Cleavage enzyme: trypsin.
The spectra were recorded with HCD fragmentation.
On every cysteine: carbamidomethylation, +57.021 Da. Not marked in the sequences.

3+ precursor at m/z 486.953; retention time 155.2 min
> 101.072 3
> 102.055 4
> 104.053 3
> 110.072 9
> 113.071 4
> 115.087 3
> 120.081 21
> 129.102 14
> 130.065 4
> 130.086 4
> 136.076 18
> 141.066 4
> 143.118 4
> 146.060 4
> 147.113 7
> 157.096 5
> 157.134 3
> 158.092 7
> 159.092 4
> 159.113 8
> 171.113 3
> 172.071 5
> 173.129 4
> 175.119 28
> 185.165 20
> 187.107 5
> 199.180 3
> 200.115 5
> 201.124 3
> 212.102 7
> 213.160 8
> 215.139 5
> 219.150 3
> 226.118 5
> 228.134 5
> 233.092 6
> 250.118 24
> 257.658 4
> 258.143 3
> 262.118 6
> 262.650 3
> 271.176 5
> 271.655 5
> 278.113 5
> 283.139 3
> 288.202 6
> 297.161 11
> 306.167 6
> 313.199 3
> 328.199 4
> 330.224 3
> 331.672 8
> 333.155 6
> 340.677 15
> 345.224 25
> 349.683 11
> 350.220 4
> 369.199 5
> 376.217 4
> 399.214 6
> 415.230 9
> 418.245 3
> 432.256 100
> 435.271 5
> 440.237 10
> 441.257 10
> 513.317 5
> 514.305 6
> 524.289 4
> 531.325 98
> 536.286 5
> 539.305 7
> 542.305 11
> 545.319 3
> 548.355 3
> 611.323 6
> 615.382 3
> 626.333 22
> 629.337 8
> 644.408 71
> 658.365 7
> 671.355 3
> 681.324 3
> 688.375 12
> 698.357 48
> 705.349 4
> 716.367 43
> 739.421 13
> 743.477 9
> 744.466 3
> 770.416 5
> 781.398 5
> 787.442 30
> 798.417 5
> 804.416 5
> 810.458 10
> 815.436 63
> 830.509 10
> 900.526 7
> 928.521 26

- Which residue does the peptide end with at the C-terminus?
  R (arginine).

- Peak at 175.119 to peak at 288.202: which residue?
  Measured gap 113.083 versus residue mass 113.084: a match to leucine or isoleucine (L/I).

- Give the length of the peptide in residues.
  Residue count: 13.

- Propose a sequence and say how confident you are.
  [Carbamyl]-RLQTSSVLVSGLR
Conf.: 99%

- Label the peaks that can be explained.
  * 175.119 = y1+
* 288.202 = y2+
* 345.224 = y3+
* 432.256 = y4+
* 531.325 = y5+
* 644.408 = y6+
* 743.477 = y7+
* 830.509 = y8+
* 200.115 = b1+
* 313.199 = b2+
* 441.257 = b3+
* 542.305 = b4+
* 271.655 = b4++
* 629.337 = b5+
* 716.367 = b6+
* 815.436 = b7+
* 928.521 = b8+
* 158.092 = y1-NH3+
* 271.176 = y2-NH3+
* 328.199 = y3-NH3+
* 415.230 = y4-NH3+
* 513.317 = y5-H2O+
* 524.289 = b4-H2O+
* 262.650 = b4-H2O++
* 611.323 = b5-H2O+
* 306.167 = b5-H2O++
* 698.357 = b6-H2O+
* 349.683 = b6-H2O++
* 798.417 = b7-NH3+
* 399.214 = b7-H2O++
* 514.305 = a4+
* 688.375 = a6+
* 787.442 = a7+
* 900.526 = a8+
* 143.118 = internal GL-CO
* 159.113 = internal SV-CO
* 171.113 = internal GL
* 185.165 = internal VL-CO
* 187.107 = internal SV
* 213.160 = internal VL
* 258.143 = internal SGL
* 101.072 = imm(Q)
Likely also present: NYLGGFALSVAHGR (3+, m/z 487.93): b2+ 278.113, y3+ 369.199, y4+ 440.237, y5+ 539.305, y6+ 626.333, y7+ 739.421, y8+ 810.458